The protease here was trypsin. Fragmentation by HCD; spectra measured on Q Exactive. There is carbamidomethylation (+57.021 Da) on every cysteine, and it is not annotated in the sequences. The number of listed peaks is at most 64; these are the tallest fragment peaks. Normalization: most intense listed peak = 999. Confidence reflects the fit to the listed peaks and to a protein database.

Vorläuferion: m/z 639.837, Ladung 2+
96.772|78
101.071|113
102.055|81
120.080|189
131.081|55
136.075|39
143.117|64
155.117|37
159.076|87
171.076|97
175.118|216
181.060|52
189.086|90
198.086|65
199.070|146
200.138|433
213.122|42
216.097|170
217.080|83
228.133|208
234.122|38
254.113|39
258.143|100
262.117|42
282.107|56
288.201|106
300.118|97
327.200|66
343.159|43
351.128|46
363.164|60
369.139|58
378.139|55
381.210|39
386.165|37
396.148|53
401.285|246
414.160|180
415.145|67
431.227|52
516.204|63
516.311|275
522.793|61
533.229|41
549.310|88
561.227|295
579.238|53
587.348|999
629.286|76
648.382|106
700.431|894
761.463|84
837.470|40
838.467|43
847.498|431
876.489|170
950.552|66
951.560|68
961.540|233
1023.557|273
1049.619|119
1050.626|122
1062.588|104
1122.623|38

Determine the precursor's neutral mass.
Applying (m/z − 1.00728) × 2 yields 1277.659 Da.

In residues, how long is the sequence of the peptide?
11 residues long.

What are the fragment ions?
175.118 y1+, 288.201 y2+, 401.285 y3+, 516.311 y4+, 587.348 y5+, 700.431 y6+, 847.498 y7+, 961.540 y8+, 1062.588 y9+, 217.080 b2+, 579.238 b5+, 522.793 y9-H2O++, 199.070 b2-H2O+, 300.118 b3-H2O+, 414.160 b4-H2O+, 415.145 b4-NH3+, 561.227 b5-H2O+, 102.055 a1+, 189.086 a2+, 198.086 int(TN-H2O), 216.097 int(TN), 234.122 int(NF-CO), 262.117 int(NF), 363.164 int(TNF), 120.080 imm F

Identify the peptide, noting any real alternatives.
ESTNFLADLLR, probability 99%

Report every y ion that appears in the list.
y1, y2, y3, y4, y5, y6, y7, y8 and y9.

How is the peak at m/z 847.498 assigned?
The signal at m/z 847.498 is annotated y7+: the last 7 residues (FLADLLR), charge 1+.